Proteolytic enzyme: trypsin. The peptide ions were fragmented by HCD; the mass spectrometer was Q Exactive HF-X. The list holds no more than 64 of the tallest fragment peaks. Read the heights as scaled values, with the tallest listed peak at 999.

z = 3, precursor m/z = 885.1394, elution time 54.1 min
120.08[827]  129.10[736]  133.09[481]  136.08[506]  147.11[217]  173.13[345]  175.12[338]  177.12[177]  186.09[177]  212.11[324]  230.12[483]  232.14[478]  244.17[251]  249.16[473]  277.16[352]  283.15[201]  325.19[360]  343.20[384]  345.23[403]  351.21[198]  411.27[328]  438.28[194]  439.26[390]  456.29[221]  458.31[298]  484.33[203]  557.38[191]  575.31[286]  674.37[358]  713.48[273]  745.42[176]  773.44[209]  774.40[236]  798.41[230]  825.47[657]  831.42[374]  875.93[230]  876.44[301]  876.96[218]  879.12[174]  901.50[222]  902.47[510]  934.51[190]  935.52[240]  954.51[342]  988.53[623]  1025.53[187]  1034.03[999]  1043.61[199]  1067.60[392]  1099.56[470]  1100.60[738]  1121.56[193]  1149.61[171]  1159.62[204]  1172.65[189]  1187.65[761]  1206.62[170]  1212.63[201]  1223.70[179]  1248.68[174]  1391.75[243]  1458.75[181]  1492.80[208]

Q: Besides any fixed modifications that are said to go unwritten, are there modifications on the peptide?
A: No, nothing to report.

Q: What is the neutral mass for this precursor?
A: The calculation (m/z − 1.00728) × 3 returns 2652.396 Da.

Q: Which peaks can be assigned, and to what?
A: 175.12 [y1 +R], 674.37 [y6], 773.44 [y7 +V], 901.50 [y9 +GA], 988.53 [y10 +S], 1172.65 [y12 +AI], 1458.75 [y15 +NGD], 798.41 [y16++ +H], 1034.03 [y20++], 1099.56 [y21++ +M], 1212.63 [y23++ +LI], 230.12 [b2 +QT], 343.20 [b3 +L], 456.29 [b4 +I], 1025.53 [y20-NH3++], 212.11 [b2-H2O], 325.19 [b3-H2O], 438.28 [b4-H2O], 439.26 [b4-NH3], 879.12 [parent-H2O+++], 120.08 [imm F]

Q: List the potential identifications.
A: QTLIMPFQVHNGDAISGAVQSVNAR
Est. probability: 90%
Probable co-eluting peptide: YLTGFSGGTGDGVVIIGR [z=2] - 232.14 [y2], 277.16 [b2], 345.23 [y3], 458.31 [y4], 557.38 [y5], 713.48 [y7], 1187.65 [y13], 1391.75 [y15], 1492.80 [y16]